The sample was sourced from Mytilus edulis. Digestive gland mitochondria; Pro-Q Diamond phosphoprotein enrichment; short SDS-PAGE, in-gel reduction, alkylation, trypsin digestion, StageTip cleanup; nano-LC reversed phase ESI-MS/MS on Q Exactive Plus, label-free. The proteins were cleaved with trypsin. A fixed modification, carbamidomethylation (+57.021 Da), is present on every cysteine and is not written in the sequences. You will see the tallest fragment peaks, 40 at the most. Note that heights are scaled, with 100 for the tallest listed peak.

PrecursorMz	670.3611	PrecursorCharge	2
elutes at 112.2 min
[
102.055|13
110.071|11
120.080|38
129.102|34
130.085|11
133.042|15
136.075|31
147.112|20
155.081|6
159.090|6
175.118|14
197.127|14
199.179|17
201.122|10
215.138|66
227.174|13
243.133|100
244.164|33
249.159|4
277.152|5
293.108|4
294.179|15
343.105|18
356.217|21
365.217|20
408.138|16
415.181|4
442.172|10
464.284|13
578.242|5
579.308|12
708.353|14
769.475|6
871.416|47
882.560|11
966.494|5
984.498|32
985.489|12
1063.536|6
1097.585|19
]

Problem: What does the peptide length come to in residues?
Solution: It has 11 residues.

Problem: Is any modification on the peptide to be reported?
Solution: Modifications to report: none.

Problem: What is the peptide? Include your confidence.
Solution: IEILYEDVAFK, 99%

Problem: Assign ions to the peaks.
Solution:
ion	m/z
y1	147.112
y2	294.179
y3	365.217
y4	464.284
y5	579.308
y6	708.353
y7	871.416
y8	984.498
y9	1097.585
b2	243.133
b3	356.217
y1-H2O	129.102
y1-NH3	130.085
y2-NH3	277.152
y8-H2O	966.494
a2	215.138
internal-IL-CO	199.179
internal-IL	227.174
internal-YED	408.138
internal-EDVA	415.181
imm E	102.055
imm F	120.080
imm Y	136.075

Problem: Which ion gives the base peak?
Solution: m/z 243.133 = b2; the first 2 residues (IE), charge 1+.

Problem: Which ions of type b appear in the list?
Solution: b2 and b3.

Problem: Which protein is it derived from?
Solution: PSMD1 (MEDL_53871, A0A8S3UG90), residues 46 to 56.

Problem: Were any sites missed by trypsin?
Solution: Zero missed sites.